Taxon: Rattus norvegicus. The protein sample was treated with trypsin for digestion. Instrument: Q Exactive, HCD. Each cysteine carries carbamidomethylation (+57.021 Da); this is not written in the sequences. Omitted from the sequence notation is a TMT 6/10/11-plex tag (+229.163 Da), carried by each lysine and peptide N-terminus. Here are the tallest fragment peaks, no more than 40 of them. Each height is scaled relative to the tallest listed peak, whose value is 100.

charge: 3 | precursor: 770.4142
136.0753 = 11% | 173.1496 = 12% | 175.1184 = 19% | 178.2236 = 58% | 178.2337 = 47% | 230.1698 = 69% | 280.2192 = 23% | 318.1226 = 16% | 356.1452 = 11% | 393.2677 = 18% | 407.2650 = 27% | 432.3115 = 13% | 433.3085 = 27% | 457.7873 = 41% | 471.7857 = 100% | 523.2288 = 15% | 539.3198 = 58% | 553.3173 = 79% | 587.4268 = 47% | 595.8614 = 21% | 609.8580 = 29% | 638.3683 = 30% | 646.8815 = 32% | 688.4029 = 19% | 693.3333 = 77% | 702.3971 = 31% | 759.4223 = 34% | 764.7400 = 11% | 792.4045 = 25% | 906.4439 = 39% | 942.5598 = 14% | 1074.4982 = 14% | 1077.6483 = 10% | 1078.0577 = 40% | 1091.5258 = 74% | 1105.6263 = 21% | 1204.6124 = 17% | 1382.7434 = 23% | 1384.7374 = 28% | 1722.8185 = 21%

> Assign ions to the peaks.
y1 +R at 175.12, y4 +STC at 523.23, y6 +GL at 693.33, y7 +V at 792.40, y8 +N at 906.44, y10 +GQ at 1091.53, y11 +I at 1204.61, y15 at 1722.82, b1 +K at 587.43, b3++ +PE at 407.27, b4 +E at 942.56, b4++ at 471.79, b5 +Y at 1105.63, b5++ at 553.32, b6++ +I at 609.86, b7++ +G at 638.37, b8++ +Q at 702.40, b9++ +N at 759.42, y2-NH3 at 318.12, y10-NH3 at 1074.50, precursor-NH3+++ at 764.74, internal-PEE at 356.15, Imm-Y at 136.08, tag ion at 230.17

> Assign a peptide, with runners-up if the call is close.
KPEEYIGQNVGLSTCR
Estimated confidence: confident, 99%